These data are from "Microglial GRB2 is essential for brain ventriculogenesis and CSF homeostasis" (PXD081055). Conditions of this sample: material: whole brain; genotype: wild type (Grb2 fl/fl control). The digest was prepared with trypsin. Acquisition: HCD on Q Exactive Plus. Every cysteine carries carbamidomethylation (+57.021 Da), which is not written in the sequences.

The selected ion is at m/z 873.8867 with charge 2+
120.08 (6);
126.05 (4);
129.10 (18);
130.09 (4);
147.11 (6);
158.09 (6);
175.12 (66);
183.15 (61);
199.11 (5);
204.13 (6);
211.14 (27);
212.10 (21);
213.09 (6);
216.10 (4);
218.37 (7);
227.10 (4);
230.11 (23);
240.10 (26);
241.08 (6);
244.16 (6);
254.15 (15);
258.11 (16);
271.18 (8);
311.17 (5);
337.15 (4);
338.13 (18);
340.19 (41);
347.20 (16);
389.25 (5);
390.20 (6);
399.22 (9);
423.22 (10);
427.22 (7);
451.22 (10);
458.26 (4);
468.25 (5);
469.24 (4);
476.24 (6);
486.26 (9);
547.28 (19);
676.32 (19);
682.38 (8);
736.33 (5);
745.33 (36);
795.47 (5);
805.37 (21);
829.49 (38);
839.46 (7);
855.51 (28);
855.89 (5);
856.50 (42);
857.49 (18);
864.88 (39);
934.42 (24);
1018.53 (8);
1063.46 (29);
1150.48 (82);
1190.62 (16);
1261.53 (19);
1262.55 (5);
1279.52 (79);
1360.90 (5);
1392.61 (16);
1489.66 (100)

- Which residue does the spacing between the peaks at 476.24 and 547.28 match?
  Peak-to-peak difference 71.04; matches alanine (A), residue mass 71.04.

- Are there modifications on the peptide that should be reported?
  Negative.

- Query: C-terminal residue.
  It is arginine (R).

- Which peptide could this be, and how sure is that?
  QEPIESEEEEAEATR
Match probability: 99%

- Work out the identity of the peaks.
  175.12: y(1)
347.20: y(3)
476.24: y(4)
547.28: y(5)
676.32: y(6)
805.37: y(7)
934.42: y(8)
1063.46: y(9)
1150.48: y(10)
1279.52: y(11)
1392.61: y(12)
1489.66: y(13)
745.33: y(13)(2+)
258.11: b(2)
158.09: y(1)-NH3
736.33: y(13)-H2O(2+)
240.10: b(2)-H2O
241.08: b(2)-NH3
337.15: b(3)-H2O
338.13: b(3)-NH3
451.22: b(4)-NH3
230.11: a(2)
864.88: parent-H2O(2+)
183.15: int PI-CO
199.11: int EP-CO
211.14: int PI
227.10: int EP
340.19: int EPI
427.22: int PIES

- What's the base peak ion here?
  The signal at m/z 1489.66 corresponds to y(13), namely the last 13 residues (PIESEEEEAEATR), charge 1+.

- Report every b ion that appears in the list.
  b2.

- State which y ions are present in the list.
  y1, y3, y4, y5, y6, y7, y8, y9, y10, y11, y12 and y13.

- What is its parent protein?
  Histone deacetylase 4 (Hdac4, Q6NZM9), residues 557 to 571.